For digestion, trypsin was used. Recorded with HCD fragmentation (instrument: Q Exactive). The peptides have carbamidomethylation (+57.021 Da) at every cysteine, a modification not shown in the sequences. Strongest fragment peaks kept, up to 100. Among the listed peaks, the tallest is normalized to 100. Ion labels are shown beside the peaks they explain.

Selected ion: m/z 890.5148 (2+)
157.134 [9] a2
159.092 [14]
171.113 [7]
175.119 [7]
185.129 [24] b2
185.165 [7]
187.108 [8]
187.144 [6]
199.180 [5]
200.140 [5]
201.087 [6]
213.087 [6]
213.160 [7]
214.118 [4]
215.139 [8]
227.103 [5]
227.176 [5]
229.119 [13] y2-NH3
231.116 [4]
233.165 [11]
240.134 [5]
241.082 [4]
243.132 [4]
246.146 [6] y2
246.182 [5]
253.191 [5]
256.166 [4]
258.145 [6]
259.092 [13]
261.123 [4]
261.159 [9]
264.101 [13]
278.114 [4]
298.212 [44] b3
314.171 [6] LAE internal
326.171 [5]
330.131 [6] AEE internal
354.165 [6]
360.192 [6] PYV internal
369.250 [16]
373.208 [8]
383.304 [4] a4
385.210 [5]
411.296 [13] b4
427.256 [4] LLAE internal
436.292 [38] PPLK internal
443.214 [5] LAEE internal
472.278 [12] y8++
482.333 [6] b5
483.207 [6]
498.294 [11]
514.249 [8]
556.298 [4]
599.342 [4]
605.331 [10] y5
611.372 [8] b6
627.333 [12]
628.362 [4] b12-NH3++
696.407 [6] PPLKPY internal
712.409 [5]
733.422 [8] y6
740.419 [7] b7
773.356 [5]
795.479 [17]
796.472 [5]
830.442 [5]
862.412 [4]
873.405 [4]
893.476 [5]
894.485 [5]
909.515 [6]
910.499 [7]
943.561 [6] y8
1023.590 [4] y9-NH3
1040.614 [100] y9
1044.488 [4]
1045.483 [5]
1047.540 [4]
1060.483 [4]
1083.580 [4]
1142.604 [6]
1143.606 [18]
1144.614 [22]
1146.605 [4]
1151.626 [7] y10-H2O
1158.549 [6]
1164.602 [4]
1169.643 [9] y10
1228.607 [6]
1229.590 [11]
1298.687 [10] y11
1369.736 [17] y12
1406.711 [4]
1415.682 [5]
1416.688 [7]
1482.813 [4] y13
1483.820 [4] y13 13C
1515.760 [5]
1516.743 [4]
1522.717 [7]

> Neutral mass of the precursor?
From (m/z − 1.00728) × 2 we get 1779.015 Da.

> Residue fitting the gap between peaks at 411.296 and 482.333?
The match is alanine (A): gap 71.037, residue mass 71.037.

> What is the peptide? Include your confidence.
AILLAEEPPLKPYVNI
ID confidence: 99%

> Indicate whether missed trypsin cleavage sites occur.
Missed cleavages: none.